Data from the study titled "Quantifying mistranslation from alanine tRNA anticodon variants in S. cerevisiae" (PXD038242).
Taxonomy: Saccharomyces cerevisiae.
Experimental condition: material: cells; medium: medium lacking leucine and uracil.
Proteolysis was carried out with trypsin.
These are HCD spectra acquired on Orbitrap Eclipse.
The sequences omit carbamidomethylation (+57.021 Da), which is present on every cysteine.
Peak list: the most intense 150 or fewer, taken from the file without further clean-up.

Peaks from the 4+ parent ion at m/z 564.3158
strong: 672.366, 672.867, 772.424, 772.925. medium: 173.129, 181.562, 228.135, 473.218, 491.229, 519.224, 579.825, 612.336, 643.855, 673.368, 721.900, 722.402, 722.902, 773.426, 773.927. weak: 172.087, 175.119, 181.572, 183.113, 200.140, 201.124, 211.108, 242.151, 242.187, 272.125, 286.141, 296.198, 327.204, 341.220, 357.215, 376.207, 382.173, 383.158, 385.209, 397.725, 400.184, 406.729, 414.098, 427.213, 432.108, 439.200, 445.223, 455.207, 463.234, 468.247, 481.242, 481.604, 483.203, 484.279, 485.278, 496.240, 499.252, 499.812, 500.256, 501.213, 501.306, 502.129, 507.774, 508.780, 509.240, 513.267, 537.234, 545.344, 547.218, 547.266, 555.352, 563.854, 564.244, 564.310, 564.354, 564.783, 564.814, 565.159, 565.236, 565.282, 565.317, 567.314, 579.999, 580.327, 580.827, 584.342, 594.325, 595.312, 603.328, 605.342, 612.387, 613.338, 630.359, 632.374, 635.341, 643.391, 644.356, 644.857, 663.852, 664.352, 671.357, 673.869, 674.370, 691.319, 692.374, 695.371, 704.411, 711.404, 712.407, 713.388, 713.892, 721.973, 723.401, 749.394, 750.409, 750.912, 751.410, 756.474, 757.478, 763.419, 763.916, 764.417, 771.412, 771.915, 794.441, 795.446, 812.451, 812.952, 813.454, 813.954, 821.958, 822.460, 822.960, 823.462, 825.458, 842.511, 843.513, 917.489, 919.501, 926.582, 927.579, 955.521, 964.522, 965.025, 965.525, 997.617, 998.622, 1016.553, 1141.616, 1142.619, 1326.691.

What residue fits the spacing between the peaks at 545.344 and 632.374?
A difference of 87.030 is observed; it matches serine (S), residue mass 87.032.

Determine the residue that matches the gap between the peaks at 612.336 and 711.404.
The difference is 99.068, which corresponds to valine (V), residue mass 99.068.

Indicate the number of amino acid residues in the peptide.
The peptide is 20 residues long.

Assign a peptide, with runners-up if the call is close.
VQVGDIVTVGQCRPISK[+42.0106]TVR (prob. 99%)

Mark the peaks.
173.129 is internal VT-28; 175.119 is y1; 183.113 is internal VT-18; 200.140 is a2; 201.124 is internal VT; 211.108 is b2-17; 228.135 is b2; 272.125 is internal VGD; 286.141 is internal GDI; 327.204 is b3; 357.215 is internal VTVG; 385.209 is internal VGDI; 400.184 is internal QVGD; 481.242 is b5-18; 481.604 is y12(3+); 499.252 is b5; 499.812 is y8(2+); 500.256 is b5 M+1; 545.344 is y4; 579.825 is y9(2+); 580.327 is y9(2+) M+1; 580.827 is y9(2+) M+2; 584.342 is a6; 594.325 is b6-18; 595.312 is b6-17; 612.336 is b6; 613.338 is b6 M+1; 632.374 is y5; 635.341 is y10-17(2+); 643.855 is y10(2+); 644.356 is y10(2+) M+1; 644.857 is y10(2+) M+2; 663.852 is y11-17(2+); 664.352 is y11-17(2+) M+1; 672.366 is y11(2+); 672.867 is y11(2+) M+1; 673.368 is y11(2+) M+2; 673.869 is y11(2+) M+3; 711.404 is b7; 712.407 is b7 M+1; 713.388 is y12-17(2+); 713.892 is y12-17(2+) M+1; 721.900 is y12(2+); 722.402 is y12(2+) M+1; 722.902 is y12(2+) M+2; 723.401 is y12(2+) M+3; 763.419 is y13-18(2+); 763.916 is y13-17(2+); 764.417 is y13-17(2+) M+1; 772.424 is y13(2+); 772.925 is y13(2+) M+1; 773.426 is y13(2+) M+2; 773.927 is y13(2+) M+3; 794.441 is b8-18; 795.446 is b8-18 M+1; 812.451 is b8; 812.952 is y14-18(2+); 813.454 is y14-18(2+) M+1; 813.954 is y14-18(2+) M+2; 821.958 is y14(2+); 822.460 is y14(2+) M+1; 822.960 is y14(2+) M+2; 823.462 is y14(2+) M+3; 842.511 is y7; 843.513 is y7 M+1; 955.521 is y17-18(2+); 964.522 is y17(2+); 965.025 is y17(2+) M+1; 965.525 is y17(2+) M+2; 1141.616 is y9-17; 1142.619 is y9-17 M+1; 1326.691 is y11-17

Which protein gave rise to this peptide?
Small ribosomal subunit protein uS17A (RPS11A, P0CX47), residues 117 to 136.

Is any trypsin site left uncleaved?
It has none.